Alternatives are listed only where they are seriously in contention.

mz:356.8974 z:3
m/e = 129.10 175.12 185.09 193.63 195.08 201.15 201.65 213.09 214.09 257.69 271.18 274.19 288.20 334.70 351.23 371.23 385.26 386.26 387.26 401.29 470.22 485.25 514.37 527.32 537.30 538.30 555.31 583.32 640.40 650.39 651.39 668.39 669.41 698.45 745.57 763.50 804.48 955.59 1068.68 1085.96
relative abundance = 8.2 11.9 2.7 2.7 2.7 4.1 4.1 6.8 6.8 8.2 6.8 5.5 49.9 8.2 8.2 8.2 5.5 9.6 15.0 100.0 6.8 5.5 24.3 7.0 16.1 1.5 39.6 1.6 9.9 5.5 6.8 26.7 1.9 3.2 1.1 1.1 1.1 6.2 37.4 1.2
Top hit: LKEPSIILR [very strong]
Elemental formula: C49H89N13O13
Calculated monoisotopic mass: 1067.6703 Da
Backbone bonds with an ion: 6 of 8
From protein: V-type proton ATPase subunit E-like (LOC101510866, A0A1S2YXJ9)
Measured neutral mass: 1067.670 Da
Order taken from the database: K2-E3, P4-S5
Labelled peaks:
175.12 y1
288.20 y2
401.29 y3
201.15 y3 2+
514.37 y4
257.69 y4 2+
698.45 y6
955.59 y8
371.23 b3
555.31 b5
668.39 b6
334.70 b6 2+
271.18 y2-NH3
537.30 b5-H2O
650.39 b6-H2O
527.32 a5
640.40 a6
1068.68 precursor
185.09 int(PS)

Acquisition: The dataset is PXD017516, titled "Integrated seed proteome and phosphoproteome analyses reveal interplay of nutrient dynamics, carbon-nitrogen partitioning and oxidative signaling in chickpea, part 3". The analysed material came from Cicer arietinum. Phosphoproteome study of chickpea seeds across three sequential developmental phases (nutrient synthesis, accumulation and utilization), spanning the photoheterotrophic developing seed to mature and germinating seeds. TiO2-enriched phosphopeptides from each phase were analysed in triplicate. Digest: trypsin. Acquisition instrument: TripleTOF 6600.